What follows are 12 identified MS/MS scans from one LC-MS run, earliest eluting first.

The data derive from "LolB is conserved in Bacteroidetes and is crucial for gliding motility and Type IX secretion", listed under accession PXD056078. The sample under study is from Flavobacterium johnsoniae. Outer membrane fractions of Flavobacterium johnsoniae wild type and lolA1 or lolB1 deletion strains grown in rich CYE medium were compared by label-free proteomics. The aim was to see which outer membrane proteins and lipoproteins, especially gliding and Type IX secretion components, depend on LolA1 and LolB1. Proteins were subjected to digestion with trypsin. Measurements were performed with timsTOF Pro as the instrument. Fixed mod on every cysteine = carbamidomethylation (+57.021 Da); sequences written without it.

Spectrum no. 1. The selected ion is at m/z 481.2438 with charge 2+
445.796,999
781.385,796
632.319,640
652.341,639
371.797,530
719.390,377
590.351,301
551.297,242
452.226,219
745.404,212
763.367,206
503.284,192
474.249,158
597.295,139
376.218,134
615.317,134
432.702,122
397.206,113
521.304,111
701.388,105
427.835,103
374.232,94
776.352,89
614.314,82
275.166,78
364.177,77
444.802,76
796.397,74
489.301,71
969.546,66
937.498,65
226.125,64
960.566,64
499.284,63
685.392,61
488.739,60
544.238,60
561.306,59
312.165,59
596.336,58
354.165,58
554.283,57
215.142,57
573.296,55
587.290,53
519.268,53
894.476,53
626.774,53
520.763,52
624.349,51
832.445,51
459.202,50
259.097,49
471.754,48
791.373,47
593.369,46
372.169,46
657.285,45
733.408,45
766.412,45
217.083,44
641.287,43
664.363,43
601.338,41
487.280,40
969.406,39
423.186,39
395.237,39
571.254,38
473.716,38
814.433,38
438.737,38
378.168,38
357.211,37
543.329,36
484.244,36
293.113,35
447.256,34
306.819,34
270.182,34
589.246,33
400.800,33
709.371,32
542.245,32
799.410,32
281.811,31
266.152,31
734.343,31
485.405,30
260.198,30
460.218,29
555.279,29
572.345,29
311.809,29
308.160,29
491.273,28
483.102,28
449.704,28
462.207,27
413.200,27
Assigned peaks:
* 503.284 = y4
* 632.319 = y5 +E
* 745.404 = y6 +L
* 832.445 = y7 +S
* 217.083 = b2 +ES
* 459.202 = b4 +LE
* 357.211 = y3-NH3
* 614.314 = y5-H2O
* 814.433 = y7-H2O
Matches:
- ESLEELKN (highly likely, 90%)
Molecular formula: C40H68N10O17

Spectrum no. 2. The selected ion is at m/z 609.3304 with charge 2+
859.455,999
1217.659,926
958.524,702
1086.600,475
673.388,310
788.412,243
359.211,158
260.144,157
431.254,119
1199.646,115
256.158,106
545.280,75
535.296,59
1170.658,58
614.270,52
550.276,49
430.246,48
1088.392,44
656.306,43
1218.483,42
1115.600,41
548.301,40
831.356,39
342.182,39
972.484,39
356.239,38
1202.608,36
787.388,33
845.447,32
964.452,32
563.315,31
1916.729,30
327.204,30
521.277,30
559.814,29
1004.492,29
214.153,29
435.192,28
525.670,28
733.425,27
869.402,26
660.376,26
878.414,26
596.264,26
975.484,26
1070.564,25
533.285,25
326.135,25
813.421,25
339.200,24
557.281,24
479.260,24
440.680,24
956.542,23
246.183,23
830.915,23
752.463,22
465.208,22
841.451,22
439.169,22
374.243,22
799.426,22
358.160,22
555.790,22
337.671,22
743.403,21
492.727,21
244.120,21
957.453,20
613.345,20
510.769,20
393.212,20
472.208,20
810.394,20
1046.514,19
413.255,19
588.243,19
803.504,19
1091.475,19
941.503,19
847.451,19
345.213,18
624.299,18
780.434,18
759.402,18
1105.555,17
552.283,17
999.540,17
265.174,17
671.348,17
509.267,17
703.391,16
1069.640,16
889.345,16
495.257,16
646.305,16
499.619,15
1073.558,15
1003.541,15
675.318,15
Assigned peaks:
* 246.183 = y2 +VK
* 374.243 = y3 +Q
* 431.254 = y4 +G
* 673.388 = y6 +EI
* 788.412 = y7 +D
* 859.455 = y8 +A
* 958.524 = y9 +V
* 1086.600 = y10 +K
* 260.144 = b2 +MK
* 359.211 = b3 +V
* 430.246 = b4 +A
* 545.280 = b5 +D
* 787.388 = b7 +EI
* 972.484 = b9 +GQ
* 841.451 = y8-H2O
* 941.503 = y9-NH3
* 535.296 = y10-NH3++
* 342.182 = b3-NH3
* 656.306 = b6-H2O
* 1217.659 = p
* 358.160 = int. DEI
Matches:
- MKVADEIGQVK (almost certain, 99%)
Molecular formula: C52H92N14O17S

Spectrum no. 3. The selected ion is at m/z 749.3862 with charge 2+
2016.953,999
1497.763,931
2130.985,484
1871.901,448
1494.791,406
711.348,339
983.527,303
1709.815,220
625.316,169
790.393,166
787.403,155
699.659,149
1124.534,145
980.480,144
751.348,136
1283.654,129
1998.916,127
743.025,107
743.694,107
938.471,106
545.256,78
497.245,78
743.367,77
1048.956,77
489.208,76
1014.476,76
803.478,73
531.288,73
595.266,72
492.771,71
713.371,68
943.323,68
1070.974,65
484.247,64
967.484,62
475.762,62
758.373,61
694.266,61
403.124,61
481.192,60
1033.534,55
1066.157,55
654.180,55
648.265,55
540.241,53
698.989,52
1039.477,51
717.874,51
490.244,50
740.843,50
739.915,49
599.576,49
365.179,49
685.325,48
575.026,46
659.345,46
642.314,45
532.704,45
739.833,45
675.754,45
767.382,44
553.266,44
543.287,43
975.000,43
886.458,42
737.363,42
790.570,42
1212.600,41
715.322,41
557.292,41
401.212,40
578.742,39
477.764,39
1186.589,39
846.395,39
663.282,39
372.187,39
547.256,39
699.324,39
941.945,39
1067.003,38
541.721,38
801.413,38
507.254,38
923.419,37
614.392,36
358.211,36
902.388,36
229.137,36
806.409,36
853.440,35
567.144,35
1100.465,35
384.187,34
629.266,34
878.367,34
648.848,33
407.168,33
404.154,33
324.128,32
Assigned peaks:
* 531.288 = y4
* 659.345 = y5 +Q
* 787.403 = y6 +Q
* 983.527 = y8 +PV
* 1212.600 = y10 +DN
* 642.314 = y11++ +A
* 967.484 = b9
* 595.266 = b6-NH3
* 1497.763 = p
Matches:
- LTADNPVQQENLR (highly likely, 90%)
Molecular formula: C62H104N20O23

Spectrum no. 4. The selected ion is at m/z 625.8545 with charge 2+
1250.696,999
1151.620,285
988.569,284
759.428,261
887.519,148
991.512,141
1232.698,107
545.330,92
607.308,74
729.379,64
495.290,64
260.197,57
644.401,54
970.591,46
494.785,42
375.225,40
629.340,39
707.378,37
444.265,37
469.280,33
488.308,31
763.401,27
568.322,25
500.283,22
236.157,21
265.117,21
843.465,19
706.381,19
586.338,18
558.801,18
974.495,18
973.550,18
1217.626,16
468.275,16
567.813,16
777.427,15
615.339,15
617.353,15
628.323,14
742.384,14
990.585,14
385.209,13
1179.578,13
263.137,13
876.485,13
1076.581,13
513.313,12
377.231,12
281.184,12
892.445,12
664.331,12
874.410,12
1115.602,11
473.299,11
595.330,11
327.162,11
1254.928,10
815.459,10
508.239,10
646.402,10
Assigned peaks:
* 260.197 = y2 +IK
* 375.225 = y3 +D
* 488.308 = y4 +I
* 545.330 = y5 +G
* 644.401 = y6 +V
* 759.428 = y7 +D
* 887.519 = y8 +K
* 444.265 = y8++
* 988.569 = y9 +T
* 494.785 = y9++
* 1151.620 = y10 +Y
* 263.137 = b2 +VY
* 607.308 = b5 +TKD
* 706.381 = b6 +V
* 763.401 = b7 +G
* 876.485 = b8 +I
* 991.512 = b9 +D
* 567.813 = y10-NH3++
* 974.495 = b9-NH3
* 1250.696 = p
* 265.117 = int. YT
* 385.209 = int. DVGI
* 508.239 = int. YTKD
Matches:
- VYTKDVGIDIK (almost certain, 99%)
Molecular formula: C57H95N13O18

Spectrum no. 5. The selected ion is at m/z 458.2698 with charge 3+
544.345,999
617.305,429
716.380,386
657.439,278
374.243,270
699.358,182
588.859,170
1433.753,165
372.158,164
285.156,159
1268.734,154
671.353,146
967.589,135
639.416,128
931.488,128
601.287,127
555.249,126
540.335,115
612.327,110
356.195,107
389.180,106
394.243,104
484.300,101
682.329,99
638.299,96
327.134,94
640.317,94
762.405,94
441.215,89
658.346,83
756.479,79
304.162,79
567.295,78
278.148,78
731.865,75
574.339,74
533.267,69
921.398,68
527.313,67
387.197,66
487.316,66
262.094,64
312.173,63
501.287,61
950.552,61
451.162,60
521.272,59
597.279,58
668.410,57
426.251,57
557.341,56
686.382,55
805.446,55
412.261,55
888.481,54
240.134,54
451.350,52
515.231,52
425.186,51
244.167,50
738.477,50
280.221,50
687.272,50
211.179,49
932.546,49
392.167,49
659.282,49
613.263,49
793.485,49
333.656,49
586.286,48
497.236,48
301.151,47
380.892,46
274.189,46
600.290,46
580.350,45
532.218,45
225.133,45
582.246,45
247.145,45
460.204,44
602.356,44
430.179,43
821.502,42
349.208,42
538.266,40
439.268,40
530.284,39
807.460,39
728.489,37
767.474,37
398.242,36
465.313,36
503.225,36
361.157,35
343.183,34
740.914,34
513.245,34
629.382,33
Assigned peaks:
* 374.243 = y3 +NLK
* 487.316 = y4 +L
* 244.167 = y4++
* 544.345 = y5 +G
* 657.439 = y6 +I
* 967.589 = y9 +PNV
* 484.300 = y9++
* 617.305 = b5
* 716.380 = b6 +V
* 527.313 = y5-NH3
* 950.552 = y9-NH3
* 389.180 = b3-NH3
* 699.358 = b6-NH3
* 285.156 = int. GLN
* 398.242 = int. IGLN
* 439.268 = int. KPNV
Matches:
- NYKPNVIGLNLK (almost certain, 99%)
Molecular formula: C63H105N17O17

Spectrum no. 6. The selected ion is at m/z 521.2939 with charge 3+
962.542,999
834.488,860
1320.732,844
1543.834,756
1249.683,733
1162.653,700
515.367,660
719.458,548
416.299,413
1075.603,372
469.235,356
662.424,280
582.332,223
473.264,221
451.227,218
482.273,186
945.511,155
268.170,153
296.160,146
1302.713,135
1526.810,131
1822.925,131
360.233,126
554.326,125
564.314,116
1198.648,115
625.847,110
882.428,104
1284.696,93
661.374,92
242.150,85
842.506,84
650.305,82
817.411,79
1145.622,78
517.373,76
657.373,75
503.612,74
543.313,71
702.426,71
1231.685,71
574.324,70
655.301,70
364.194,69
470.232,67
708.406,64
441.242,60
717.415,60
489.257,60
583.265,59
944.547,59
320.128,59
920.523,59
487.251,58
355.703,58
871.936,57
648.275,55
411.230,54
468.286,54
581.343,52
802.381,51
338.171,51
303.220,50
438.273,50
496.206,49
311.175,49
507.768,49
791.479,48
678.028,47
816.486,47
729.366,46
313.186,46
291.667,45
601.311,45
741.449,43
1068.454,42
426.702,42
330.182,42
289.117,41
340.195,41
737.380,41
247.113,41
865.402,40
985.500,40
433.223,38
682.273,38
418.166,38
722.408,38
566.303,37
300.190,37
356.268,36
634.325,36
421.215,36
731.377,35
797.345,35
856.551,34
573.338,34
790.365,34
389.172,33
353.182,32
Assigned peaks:
* 416.299 = y3 +LKR
* 515.367 = y4 +V
* 662.424 = y5 +F
* 719.458 = y6 +G
* 360.233 = y6++
* 834.488 = y7 +D
* 962.542 = y8 +Q
* 1162.653 = y10 +SL
* 1249.683 = y11 +S
* 1320.732 = y12 +A
* 717.415 = y13++ +L
* 242.150 = b2 +QL
* 313.186 = b3 +A
* 487.251 = b5 +SS
* 702.426 = y6-NH3
* 816.486 = y7-H2O
* 944.547 = y8-H2O
* 945.511 = y8-NH3
* 473.264 = y8-NH3++
* 1145.622 = y10-NH3
* 1231.685 = y11-H2O
* 1302.713 = y12-H2O
* 708.406 = y13-H2O++
* 296.160 = b3-NH3
* 469.235 = b5-H2O
* 470.232 = b5-NH3
* 582.332 = b6-H2O
* 882.428 = b9-H2O
Matches:
- QLASSLQDGFVLKR (almost certain, 99%)
Molecular formula: C69H116N20O21

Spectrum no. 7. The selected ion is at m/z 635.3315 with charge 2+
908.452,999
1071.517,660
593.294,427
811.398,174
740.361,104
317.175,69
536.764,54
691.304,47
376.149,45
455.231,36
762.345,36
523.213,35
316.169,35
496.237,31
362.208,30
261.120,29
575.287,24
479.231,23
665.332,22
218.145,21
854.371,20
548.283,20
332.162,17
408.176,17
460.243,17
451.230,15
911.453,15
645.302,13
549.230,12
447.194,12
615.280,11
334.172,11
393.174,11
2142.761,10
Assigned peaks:
* 496.237 = y4
* 593.294 = y5 +P
* 740.361 = y6 +F
* 811.398 = y7 +A
* 908.452 = y8 +P
* 1071.517 = y9 +Y
* 362.208 = b3 +VVY
* 575.287 = y5-H2O
* 332.162 = int. YPA
* 376.149 = int. PYD
* 479.231 = int. YPAF
Matches:
- VVYPAFPYDAK (almost certain, 99%)
Molecular formula: C63H88N12O16

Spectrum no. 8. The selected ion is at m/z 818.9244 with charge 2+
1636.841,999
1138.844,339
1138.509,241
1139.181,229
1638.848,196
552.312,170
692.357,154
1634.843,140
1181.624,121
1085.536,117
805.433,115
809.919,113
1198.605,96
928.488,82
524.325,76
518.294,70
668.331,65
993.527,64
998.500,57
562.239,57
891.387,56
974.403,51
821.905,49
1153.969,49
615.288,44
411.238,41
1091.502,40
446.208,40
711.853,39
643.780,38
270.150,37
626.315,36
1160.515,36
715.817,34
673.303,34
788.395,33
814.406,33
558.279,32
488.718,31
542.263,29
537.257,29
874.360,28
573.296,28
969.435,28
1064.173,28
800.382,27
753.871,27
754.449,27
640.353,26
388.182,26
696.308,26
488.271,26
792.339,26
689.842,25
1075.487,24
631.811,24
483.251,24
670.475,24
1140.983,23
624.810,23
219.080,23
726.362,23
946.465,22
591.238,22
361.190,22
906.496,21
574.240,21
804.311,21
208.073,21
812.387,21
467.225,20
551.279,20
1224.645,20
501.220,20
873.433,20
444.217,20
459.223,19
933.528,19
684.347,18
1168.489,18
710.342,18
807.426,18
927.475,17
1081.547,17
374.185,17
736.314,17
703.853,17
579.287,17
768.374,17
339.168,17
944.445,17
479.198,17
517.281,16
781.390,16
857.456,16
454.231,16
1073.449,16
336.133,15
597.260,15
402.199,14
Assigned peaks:
* 467.225 = y3 +EYR
* 927.475 = y7
* 998.500 = y8 +A
* 1085.536 = y9 +S
* 1198.605 = y10 +L
* 668.331 = y11++ +H
* 711.853 = y12++ +S
* 552.312 = b5
* 857.456 = b8 +SAF
* 928.488 = b9 +A
* 753.871 = y13-NH3++
* 809.919 = p-H2O++
* 1636.841 = p
Matches:
- LTSHLSAFAELEYR (highly likely, 90%)
Molecular formula: C74H113N19O23

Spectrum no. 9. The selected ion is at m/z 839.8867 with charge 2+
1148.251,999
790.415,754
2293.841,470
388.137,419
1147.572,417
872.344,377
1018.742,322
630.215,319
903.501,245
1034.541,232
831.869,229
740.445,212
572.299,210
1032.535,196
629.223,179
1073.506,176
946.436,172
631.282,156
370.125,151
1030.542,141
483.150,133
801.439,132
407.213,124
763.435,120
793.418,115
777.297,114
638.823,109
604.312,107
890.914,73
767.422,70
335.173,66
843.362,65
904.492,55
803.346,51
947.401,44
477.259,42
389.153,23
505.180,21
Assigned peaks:
* 335.173 = y3 +GMK
* 790.415 = y8
* 903.501 = y9 +I
* 1032.535 = y10 +E
* 388.137 = b3 +EEE
* 572.299 = y11-NH3++
* 370.125 = b3-H2O
* 629.223 = b5-H2O
* 630.215 = b5-NH3
* 872.344 = b7-NH3
* 389.153 = int. EMQ
Matches:
- EEEMQEIEALAAGMK (highly likely, 90%)
Molecular formula: C69H115N17O27S2

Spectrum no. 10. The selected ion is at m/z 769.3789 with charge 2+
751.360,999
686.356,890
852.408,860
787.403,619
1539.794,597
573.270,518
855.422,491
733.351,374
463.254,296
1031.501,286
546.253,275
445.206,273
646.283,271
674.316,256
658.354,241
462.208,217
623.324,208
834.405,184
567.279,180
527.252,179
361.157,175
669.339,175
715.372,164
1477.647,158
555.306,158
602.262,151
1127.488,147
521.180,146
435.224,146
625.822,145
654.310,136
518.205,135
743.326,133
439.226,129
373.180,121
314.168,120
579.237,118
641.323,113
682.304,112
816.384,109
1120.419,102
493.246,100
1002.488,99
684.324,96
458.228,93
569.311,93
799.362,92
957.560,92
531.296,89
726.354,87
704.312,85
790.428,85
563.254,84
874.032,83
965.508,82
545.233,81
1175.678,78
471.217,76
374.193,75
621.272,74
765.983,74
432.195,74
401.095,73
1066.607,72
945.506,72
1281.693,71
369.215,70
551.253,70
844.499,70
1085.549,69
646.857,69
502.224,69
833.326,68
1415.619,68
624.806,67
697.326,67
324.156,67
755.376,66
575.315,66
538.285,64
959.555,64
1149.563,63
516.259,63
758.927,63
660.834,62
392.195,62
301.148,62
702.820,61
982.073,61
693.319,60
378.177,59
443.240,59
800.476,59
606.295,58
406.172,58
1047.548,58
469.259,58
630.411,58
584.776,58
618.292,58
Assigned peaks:
* 567.279 = y5
* 654.310 = y6 +S
* 751.360 = y7 +P
* 852.408 = y8 +T
* 965.508 = y9 +I
* 314.168 = b3 +AEL
* 445.206 = b4 +M
* 573.270 = b5 +Q
* 686.356 = b6 +I
* 787.403 = b7 +T
* 1085.549 = b10 +PSN
* 435.224 = y4-H2O
* 733.351 = y7-H2O
* 834.405 = y8-H2O
* 669.339 = b6-NH3
Matches:
- AELMQITPSNYTGI (almost certain, 99%)
Molecular formula: C67H108N16O23S

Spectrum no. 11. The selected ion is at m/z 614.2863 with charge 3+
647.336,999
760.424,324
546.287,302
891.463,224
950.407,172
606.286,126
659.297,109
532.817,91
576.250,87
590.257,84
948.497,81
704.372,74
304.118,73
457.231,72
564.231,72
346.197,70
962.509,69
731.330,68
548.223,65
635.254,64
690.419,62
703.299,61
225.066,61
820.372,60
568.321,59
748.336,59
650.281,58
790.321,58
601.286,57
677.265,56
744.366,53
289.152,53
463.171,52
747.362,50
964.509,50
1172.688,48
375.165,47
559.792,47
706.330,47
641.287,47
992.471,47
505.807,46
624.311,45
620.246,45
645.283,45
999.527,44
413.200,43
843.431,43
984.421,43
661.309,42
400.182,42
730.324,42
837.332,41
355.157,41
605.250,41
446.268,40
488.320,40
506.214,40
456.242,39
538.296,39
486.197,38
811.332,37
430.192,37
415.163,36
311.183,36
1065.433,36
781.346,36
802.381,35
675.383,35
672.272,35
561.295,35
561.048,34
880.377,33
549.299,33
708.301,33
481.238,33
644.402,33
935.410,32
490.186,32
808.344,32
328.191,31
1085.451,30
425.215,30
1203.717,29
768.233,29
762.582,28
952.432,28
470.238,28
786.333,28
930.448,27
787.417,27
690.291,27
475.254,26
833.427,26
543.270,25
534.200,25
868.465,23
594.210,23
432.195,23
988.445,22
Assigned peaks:
* 475.254 = y4
* 546.287 = y5 +A
* 647.336 = y6 +T
* 760.424 = y7 +I
* 891.463 = y8 +M
* 962.509 = y9 +A
* 463.171 = b4
* 576.250 = b5 +I
* 808.344 = b7 +MT
* 950.407 = b9 +AA
* 624.311 = y12-H2O++
* 790.321 = b7-H2O
* 400.182 = int. AEQA
* 430.192 = int. TAEQ
Matches:
- AMEMIMTAAMITAEQAK (highly likely, 90%)
Molecular formula: C76H133N19O25S4

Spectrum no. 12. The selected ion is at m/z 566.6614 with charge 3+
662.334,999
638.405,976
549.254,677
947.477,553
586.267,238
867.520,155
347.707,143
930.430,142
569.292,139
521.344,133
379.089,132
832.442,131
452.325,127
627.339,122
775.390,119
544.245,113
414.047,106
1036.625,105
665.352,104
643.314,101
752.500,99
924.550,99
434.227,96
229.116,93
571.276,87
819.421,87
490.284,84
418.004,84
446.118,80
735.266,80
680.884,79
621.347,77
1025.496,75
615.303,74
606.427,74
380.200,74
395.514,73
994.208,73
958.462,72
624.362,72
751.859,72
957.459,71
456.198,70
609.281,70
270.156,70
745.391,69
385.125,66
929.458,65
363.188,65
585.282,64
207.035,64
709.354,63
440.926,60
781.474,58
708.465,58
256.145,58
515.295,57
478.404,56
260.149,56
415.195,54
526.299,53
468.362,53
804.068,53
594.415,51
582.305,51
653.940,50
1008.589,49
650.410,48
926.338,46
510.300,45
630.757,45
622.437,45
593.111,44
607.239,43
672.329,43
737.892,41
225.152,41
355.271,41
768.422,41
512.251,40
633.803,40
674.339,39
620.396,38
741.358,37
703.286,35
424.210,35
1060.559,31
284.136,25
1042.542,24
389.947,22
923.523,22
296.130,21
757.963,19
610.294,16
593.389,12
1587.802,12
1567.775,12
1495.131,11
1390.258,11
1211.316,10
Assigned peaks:
* 363.188 = y3 +SEK
* 434.227 = y4 +A
* 549.254 = y5 +D
* 662.334 = y6 +L
* 832.442 = y8 +GL
* 947.477 = y9 +D
* 1060.559 = y10 +I
* 355.271 = b3 +KLL
* 452.325 = b4 +P
* 638.405 = b5 +W
* 1036.625 = b9
* 929.458 = y9-H2O
* 1042.542 = y10-H2O
* 615.303 = y11-NH3++
* 620.396 = b5-H2O
* 510.300 = b9-NH3++
* 624.362 = b11-NH3++
* 512.251 = int. PWID
Matches:
- KLLPWIDGLLDASEK (highly likely, 90%)
Molecular formula: C79H128N18O23